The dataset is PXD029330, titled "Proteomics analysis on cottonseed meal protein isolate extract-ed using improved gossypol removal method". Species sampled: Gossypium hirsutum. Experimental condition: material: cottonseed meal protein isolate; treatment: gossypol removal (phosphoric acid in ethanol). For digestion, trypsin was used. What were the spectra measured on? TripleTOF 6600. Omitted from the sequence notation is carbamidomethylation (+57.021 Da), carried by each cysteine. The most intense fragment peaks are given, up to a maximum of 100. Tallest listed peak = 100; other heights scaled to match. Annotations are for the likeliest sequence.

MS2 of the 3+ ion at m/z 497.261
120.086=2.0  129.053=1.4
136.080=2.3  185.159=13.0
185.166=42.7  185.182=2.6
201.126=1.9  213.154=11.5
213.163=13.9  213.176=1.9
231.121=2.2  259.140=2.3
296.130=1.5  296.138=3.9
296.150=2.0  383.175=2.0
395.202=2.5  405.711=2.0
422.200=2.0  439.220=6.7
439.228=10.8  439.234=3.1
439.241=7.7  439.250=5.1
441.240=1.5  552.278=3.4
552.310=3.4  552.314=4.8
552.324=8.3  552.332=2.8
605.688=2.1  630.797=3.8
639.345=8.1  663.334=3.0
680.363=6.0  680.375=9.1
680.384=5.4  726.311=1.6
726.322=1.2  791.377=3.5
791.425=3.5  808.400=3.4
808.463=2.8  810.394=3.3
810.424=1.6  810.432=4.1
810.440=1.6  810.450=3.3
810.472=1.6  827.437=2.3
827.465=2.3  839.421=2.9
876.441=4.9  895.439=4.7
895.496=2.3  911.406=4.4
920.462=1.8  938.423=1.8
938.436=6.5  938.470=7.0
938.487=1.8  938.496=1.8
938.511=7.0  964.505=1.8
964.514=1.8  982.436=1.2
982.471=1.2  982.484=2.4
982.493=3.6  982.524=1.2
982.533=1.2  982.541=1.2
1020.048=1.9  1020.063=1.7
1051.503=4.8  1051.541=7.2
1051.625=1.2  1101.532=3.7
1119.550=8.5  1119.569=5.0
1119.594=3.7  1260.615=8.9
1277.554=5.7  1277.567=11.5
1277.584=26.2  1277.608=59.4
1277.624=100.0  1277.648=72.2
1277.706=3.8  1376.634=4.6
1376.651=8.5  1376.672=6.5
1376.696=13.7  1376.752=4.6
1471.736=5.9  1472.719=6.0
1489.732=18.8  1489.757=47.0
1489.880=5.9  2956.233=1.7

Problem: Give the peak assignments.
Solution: 439.228 is y3 +YTR | 552.314 is y4 +I | 680.375 is y5 +Q | 982.493 is y8 +SSQ | 1119.550 is y9 +H | 1277.624 is y11 +SA | 1376.696 is y12 +V | 213.163 is b2 +LV | 810.424 is b8 | 405.711 is b8++ | 938.470 is b9 +Q | 1051.541 is b10 +I | 259.140 is y2-NH3 | 422.200 is y3-NH3 | 663.334 is y5-NH3 | 1101.532 is y9-H2O | 1260.615 is y11-NH3 | 630.797 is y11-NH3++ | 920.462 is b9-H2O | 185.166 is a2 | 296.138 is SAH internal | 395.202 is VSAH internal

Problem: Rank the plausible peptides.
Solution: LVSAHSSQQIYTR
Estimated confidence: 99%

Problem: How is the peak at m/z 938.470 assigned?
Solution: At m/z 938.470: b9, corresponding to the first 9 residues (LVSAHSSQQ), charge 1+.

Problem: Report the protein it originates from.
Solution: 40S ribosomal protein S25 (LOC107928897, A0A1U8LM31), residues 154 to 166 (other genes whose proteins hold it: 3).